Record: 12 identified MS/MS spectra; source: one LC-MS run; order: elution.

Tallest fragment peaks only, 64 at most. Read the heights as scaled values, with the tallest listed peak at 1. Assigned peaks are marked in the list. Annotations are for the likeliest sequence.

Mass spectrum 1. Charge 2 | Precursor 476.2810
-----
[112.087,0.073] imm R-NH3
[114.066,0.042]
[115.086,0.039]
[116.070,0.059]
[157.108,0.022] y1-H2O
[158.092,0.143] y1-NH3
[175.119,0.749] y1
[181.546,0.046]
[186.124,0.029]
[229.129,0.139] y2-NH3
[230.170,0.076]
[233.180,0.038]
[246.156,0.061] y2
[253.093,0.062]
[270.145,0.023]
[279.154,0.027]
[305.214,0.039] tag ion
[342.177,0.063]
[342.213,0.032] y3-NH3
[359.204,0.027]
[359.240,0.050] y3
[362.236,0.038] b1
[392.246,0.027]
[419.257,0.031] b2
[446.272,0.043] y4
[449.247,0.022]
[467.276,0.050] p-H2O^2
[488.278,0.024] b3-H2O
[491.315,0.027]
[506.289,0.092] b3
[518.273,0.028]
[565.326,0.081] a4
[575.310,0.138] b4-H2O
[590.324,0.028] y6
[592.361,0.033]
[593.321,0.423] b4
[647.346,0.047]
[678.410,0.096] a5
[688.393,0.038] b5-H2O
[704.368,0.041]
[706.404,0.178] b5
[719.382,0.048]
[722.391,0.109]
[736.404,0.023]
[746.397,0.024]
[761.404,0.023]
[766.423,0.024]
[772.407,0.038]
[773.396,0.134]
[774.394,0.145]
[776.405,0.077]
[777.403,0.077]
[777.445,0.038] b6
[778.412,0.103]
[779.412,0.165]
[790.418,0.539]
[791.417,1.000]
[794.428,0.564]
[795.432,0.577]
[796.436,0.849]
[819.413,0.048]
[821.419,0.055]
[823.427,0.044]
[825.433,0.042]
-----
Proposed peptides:
  (+304.21)-GGSSLAR (confidence 99%)
Modifications: a TMTpro tag on the N-terminus; Elemental formula: C33[13C]7H71N11[15N]2O13; Monoisotopic mass: 950.5470 Da; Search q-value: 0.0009; Observed mass: 950.547 Da

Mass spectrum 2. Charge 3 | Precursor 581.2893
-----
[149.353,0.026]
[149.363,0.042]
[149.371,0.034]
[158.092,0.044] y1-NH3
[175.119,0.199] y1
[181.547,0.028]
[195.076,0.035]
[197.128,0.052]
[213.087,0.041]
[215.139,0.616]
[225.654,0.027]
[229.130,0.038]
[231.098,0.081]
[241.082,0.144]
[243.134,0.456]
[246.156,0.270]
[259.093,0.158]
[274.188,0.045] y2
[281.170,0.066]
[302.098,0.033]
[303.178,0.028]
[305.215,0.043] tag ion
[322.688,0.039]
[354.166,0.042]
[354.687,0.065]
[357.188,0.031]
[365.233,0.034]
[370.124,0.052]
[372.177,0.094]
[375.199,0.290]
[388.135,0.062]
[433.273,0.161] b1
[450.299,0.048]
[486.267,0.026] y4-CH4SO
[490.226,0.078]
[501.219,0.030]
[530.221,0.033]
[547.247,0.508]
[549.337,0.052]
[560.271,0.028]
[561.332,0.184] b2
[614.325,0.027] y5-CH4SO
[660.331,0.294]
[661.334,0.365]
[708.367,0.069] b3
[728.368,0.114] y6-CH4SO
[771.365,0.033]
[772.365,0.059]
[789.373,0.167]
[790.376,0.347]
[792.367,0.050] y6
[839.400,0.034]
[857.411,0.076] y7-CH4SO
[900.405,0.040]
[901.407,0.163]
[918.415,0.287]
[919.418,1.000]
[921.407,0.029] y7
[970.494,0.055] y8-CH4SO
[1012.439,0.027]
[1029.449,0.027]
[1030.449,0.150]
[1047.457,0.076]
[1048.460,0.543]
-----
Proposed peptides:
  (+304.21)-QQM(+15.99)LENQM(+15.99)EVR (confidence 90%)
Modifications: a TMTpro tag on the N-terminus, oxidation on M3 and oxidation on M8; Elemental formula: C64[13C]7H121N19[15N]2O25S2; Monoisotopic mass: 1740.8459 Da; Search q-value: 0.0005; Observed mass: 1740.846 Da

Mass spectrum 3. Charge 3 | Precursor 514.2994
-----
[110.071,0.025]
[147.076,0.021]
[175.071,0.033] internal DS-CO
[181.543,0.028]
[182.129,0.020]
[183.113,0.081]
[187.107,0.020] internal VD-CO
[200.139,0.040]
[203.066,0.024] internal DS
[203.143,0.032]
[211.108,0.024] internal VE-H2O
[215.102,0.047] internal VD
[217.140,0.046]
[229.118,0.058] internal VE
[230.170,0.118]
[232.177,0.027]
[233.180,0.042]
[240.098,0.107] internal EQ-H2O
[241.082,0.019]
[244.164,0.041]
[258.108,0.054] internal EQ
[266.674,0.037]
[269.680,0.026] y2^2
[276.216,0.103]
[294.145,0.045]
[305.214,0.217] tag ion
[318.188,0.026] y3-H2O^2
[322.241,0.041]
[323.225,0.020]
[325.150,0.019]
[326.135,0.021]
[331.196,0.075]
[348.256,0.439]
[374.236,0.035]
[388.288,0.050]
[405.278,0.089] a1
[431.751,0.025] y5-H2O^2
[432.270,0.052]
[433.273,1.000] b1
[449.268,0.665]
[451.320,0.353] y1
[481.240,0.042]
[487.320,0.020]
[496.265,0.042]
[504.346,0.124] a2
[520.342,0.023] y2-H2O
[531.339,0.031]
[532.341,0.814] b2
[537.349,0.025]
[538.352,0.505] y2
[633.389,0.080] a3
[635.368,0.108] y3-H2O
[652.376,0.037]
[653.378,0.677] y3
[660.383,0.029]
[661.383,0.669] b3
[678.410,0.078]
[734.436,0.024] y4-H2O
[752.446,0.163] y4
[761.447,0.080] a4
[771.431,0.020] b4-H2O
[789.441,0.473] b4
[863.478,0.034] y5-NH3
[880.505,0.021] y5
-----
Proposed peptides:
  (+304.21)-QVEQVDSK(+304.21) (confidence 99%)
Modifications: a TMTpro tag on the N-terminus and a TMTpro tag on K8; Elemental formula: C54[13C]14H115N13[15N]4O22; Monoisotopic mass: 1539.8754 Da; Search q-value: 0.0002; Observed mass: 1539.876 Da

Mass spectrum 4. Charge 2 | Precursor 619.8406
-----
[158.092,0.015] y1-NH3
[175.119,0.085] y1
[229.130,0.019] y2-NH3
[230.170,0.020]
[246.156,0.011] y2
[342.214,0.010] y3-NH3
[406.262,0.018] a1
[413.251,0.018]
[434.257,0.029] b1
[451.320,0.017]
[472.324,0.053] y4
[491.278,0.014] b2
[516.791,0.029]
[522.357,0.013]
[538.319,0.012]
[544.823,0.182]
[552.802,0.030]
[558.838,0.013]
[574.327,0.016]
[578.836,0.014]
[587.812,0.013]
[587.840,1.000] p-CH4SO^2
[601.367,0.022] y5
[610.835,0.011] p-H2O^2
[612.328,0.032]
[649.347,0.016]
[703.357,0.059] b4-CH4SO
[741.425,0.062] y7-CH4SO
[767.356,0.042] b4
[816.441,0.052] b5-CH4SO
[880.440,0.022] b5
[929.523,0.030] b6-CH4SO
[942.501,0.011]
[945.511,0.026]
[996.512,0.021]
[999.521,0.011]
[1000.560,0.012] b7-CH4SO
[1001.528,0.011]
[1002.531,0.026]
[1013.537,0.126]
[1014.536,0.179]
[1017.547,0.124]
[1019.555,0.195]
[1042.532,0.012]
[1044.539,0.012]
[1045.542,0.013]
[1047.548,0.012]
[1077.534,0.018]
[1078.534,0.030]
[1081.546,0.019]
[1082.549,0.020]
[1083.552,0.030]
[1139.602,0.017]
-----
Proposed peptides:
  (+304.21)-EGM(+15.99)ELLAR (confidence 90%)
Modifications: a TMTpro tag on the N-terminus and oxidation on M3; Elemental formula: C46[13C]7H92N12[15N]2O17S; Monoisotopic mass: 1237.6661 Da; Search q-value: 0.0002; Observed mass: 1237.667 Da

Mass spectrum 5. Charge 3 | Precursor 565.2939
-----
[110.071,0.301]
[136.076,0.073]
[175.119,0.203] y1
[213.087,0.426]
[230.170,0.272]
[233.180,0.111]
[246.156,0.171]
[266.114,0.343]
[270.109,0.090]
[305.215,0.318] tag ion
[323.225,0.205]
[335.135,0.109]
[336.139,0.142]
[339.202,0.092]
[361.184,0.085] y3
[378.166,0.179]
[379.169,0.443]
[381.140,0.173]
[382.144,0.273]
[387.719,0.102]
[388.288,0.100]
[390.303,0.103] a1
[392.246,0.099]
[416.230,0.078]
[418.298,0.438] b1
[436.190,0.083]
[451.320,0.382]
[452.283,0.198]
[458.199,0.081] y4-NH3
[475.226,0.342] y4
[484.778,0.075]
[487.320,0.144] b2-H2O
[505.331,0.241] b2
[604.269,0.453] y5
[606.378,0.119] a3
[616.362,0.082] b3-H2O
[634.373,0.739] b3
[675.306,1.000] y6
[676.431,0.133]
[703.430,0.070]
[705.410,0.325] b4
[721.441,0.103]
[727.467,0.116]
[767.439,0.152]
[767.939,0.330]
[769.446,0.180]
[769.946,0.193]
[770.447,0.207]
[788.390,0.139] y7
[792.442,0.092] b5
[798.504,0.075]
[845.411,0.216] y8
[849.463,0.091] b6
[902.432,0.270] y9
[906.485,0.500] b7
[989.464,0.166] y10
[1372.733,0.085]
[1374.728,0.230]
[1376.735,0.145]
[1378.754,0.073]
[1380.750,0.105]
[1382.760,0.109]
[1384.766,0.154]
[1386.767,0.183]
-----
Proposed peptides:
  (+304.21)-LSEASGGLAENGER (confidence 99%)
Modifications: a TMTpro tag on the N-terminus; Elemental formula: C63[13C]7H117N19[15N]2O27; Monoisotopic mass: 1692.8603 Da; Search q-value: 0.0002; Observed mass: 1692.860 Da

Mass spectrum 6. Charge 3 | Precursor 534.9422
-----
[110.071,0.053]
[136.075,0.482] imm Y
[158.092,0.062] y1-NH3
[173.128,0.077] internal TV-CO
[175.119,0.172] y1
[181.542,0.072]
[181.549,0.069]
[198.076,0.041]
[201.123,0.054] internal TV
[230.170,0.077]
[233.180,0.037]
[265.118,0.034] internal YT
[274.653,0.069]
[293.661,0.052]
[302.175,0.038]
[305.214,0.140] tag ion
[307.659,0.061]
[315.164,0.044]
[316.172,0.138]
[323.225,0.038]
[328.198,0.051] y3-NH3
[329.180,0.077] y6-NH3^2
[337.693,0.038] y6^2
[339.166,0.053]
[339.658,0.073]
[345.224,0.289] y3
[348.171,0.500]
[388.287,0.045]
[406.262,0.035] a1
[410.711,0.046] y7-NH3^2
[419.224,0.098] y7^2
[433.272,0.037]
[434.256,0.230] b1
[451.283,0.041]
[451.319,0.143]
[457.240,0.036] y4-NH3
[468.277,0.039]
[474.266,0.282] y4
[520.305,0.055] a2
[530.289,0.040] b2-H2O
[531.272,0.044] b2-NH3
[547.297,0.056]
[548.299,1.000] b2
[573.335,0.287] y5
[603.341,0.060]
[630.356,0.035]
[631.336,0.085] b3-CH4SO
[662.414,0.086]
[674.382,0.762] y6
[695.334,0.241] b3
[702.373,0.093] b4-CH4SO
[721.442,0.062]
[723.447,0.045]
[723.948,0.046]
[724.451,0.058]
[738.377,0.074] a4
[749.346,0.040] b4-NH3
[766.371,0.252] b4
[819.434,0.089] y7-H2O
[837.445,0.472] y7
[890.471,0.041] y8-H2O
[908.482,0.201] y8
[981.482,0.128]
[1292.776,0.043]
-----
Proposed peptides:
  (+304.21)-ENM(+15.99)AYTVEGIR (confidence 99%)
Modifications: a TMTpro tag on the N-terminus and oxidation on M3; Elemental formula: C62[13C]7H112N16[15N]2O23S; Monoisotopic mass: 1601.8044 Da; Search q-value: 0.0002; Observed mass: 1601.805 Da

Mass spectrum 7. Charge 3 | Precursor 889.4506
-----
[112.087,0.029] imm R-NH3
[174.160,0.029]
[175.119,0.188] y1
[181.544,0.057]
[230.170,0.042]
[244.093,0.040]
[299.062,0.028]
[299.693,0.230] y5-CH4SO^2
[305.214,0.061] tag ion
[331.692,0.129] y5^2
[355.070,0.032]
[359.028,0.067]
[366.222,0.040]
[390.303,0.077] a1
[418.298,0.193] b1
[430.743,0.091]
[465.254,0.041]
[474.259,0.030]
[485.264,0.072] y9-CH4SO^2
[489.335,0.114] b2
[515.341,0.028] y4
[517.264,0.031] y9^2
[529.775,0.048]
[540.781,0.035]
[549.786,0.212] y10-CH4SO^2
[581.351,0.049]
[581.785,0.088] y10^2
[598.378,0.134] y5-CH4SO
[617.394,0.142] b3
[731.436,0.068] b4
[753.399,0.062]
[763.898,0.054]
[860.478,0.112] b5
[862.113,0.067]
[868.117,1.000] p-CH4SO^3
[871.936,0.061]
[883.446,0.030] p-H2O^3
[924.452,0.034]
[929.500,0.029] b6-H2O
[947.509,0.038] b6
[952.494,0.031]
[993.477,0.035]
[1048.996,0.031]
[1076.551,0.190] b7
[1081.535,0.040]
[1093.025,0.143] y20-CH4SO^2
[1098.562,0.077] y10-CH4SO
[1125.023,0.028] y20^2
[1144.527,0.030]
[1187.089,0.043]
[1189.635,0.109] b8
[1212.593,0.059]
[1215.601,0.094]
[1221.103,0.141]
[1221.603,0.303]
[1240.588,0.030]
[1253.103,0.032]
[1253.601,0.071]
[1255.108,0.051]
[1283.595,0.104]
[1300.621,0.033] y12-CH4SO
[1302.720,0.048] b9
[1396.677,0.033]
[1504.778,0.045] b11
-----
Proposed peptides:
  (+304.21)-IAQNESELISDEAQGDM(+15.99)ALRR (confidence 99%)
Modifications: a TMTpro tag on the N-terminus and oxidation on M17; Elemental formula: C103[13C]7H185N31[15N]2O41S; Monoisotopic mass: 2665.3302 Da; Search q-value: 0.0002; Observed mass: 2665.330 Da

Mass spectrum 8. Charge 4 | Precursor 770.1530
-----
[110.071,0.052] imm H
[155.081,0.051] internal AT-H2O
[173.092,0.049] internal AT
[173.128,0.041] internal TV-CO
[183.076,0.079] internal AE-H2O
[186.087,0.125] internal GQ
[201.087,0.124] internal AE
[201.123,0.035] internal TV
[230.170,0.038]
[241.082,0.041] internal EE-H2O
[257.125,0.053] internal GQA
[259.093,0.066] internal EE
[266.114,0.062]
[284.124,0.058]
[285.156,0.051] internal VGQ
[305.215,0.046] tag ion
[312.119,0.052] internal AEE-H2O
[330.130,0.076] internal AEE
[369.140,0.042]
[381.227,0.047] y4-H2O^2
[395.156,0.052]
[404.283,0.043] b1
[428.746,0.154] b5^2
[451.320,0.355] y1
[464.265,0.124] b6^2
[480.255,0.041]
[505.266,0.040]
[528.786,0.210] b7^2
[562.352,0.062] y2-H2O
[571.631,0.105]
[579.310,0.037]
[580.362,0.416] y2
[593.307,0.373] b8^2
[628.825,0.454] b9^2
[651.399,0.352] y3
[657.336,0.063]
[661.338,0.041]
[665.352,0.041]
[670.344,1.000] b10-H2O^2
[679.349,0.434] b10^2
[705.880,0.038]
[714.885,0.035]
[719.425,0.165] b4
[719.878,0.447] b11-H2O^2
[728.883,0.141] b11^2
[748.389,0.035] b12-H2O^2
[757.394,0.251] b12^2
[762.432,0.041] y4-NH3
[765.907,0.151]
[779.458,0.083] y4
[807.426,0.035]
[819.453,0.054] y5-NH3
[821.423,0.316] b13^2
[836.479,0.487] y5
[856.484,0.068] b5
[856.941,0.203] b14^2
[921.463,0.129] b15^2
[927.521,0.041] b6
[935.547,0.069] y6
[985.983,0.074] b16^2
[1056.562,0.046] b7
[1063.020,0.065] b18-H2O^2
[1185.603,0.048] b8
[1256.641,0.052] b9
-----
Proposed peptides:
  (+304.21)-VTVDHAEEATVGQAEEATVGQAEK(+304.21) (confidence 99%)
Modifications: a TMTpro tag on the N-terminus and a TMTpro tag on K24; Elemental formula: C118[13C]14H215N31[15N]4O48; Monoisotopic mass: 3076.5810 Da; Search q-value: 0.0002; Observed mass: 3076.583 Da

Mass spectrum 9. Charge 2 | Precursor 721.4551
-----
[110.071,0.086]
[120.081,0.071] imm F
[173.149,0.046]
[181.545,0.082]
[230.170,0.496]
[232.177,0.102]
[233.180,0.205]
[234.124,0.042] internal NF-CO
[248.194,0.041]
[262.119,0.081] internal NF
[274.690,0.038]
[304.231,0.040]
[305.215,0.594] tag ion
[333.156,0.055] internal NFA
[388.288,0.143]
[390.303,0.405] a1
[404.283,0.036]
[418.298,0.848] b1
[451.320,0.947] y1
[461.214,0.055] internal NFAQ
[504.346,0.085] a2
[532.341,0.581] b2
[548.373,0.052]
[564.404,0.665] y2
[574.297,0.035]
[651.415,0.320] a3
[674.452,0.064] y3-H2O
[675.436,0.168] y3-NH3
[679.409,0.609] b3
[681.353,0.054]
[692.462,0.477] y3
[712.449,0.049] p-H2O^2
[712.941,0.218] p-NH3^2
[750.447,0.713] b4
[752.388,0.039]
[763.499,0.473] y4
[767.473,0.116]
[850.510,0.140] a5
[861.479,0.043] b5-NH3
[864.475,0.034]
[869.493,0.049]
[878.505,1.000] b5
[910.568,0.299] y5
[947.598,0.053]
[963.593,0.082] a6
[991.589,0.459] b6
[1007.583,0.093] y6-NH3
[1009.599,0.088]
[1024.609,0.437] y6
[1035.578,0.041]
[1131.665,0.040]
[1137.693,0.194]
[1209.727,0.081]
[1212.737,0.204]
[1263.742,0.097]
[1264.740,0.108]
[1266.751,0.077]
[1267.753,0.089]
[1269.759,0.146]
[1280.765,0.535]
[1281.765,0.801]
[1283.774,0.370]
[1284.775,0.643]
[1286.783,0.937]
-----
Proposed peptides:
  (+304.21)-LNFAQLK(+304.21) (confidence 99%)
Modifications: a TMTpro tag on the N-terminus and a TMTpro tag on K7; Elemental formula: C55[13C]14H114N12[15N]4O16; Monoisotopic mass: 1440.8950 Da; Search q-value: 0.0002; Observed mass: 1440.896 Da

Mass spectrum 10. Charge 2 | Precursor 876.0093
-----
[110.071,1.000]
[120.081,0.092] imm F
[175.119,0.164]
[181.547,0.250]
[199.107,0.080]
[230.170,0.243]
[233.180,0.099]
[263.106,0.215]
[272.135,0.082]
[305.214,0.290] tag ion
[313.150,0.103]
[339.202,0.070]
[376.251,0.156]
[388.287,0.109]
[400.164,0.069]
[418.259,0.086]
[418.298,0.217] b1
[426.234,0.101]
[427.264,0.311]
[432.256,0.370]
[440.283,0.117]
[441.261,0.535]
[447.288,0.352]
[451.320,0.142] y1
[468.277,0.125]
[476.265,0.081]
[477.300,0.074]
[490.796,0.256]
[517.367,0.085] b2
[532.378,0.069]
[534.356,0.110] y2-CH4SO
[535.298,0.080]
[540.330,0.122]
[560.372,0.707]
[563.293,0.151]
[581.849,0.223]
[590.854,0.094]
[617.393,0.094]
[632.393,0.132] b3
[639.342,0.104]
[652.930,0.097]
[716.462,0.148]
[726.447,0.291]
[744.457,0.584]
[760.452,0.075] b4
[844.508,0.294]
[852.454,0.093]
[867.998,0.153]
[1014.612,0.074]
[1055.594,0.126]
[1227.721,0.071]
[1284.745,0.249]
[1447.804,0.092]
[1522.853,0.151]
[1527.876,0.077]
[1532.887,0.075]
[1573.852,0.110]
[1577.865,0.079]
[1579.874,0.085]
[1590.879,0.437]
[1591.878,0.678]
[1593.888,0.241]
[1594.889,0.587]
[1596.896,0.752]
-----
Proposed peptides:
  (+304.21)-LVDQFFVM(+15.99)K(+304.21) (confidence 90%)
Modifications: a TMTpro tag on the N-terminus, oxidation on M8 and a TMTpro tag on K9; Elemental formula: C70[13C]14H133N13[15N]4O20S; Monoisotopic mass: 1749.9985 Da; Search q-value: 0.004; Observed mass: 1750.004 Da

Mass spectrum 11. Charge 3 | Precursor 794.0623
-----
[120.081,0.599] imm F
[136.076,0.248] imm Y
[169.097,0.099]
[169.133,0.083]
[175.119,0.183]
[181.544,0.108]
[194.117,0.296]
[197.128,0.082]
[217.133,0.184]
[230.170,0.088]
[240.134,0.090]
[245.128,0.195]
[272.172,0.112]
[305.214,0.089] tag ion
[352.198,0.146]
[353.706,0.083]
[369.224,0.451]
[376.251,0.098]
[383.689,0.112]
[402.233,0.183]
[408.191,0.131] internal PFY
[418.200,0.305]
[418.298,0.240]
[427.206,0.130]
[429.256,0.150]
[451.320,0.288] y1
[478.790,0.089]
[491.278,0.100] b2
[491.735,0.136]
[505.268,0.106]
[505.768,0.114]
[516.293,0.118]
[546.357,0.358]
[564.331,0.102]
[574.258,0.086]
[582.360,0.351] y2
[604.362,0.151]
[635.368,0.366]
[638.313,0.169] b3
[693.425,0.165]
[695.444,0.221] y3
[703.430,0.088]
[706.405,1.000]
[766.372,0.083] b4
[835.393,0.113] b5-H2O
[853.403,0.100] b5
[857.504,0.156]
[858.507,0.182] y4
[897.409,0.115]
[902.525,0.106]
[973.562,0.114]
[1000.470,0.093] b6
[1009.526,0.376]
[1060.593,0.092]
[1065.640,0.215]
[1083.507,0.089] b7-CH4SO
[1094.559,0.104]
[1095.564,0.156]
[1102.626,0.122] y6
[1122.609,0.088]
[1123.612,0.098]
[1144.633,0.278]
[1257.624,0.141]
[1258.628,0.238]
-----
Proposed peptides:
  (+304.21)-DAM(+15.99)QSFM(+15.99)MPFYLMK(+304.21) (confidence 90%)
  (+304.21)-DAM(+15.99)QSFMM(+15.99)PFYLMK(+304.21) (confidence 10%)
The doubt is over which residue is modified.
Modifications: a TMTpro tag on the N-terminus, oxidation on M3, oxidation on M7 and a TMTpro tag on K14; Elemental formula: C95[13C]14H168N18[15N]4O28S4; Monoisotopic mass: 2379.1632 Da; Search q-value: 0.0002; Observed mass: 2379.165 Da
Probably mixed in: (+304.21)-LQFSNDIYSTYNLFPPR (3+, m/z 793.75): 175.119 y1 | 272.172 y2 | 369.224 y3 | 516.293 y4 | 546.357 b2 | 693.425 b3 | 1009.526 b6 | 1094.559 y9 | 1122.609 b7 | 1257.624 y10

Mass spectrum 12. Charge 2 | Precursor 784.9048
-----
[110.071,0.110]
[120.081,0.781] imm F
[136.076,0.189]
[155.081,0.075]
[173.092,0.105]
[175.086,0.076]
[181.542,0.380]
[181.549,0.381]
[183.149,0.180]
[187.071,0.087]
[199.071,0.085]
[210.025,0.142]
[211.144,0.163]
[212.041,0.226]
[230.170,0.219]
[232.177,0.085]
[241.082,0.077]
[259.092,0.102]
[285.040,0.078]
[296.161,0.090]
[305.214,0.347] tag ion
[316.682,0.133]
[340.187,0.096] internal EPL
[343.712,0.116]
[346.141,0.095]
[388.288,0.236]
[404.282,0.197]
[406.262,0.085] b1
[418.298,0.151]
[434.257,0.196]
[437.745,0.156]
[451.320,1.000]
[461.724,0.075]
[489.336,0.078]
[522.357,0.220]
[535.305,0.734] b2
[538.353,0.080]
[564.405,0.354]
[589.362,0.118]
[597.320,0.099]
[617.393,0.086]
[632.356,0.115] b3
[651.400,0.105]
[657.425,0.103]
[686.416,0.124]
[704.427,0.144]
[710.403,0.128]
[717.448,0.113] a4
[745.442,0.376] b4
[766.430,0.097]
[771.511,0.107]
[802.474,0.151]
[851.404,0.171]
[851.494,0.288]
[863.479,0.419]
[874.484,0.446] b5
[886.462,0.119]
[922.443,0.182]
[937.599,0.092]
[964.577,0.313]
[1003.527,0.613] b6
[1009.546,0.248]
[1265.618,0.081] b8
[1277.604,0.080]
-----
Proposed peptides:
  (+304.21)-TEPLEEFDTAL (confidence 99%)
Modifications: a TMTpro tag on the N-terminus; Elemental formula: C64[13C]7H110N12[15N]2O25; Monoisotopic mass: 1567.7942 Da; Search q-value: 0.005; Observed mass: 1567.795 Da

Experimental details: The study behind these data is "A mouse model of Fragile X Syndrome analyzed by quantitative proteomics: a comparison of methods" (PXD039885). The sample material stems from Mus musculus. The study compares seven quantitative proteomics strategies (label-free DDA, BoxCar, DIA, and several TMTpro methods including MS2, SPS-MS3, real-time search and complementary ion quantification) on cerebellum from wild type and Fmr1 knockout mice, a model of Fragile X Syndrome. Four biological replicates per genotype, each pooled from three mice, were prepared. In TMT runs all samples of both genotypes are multiplexed in one run. Recorded for this sample: material: cerebellum; tmt mix: wild type and Fmr1 knockout. The proteins underwent trypsin digestion. MS instrument: Orbitrap Eclipse | fragmentation: HCD.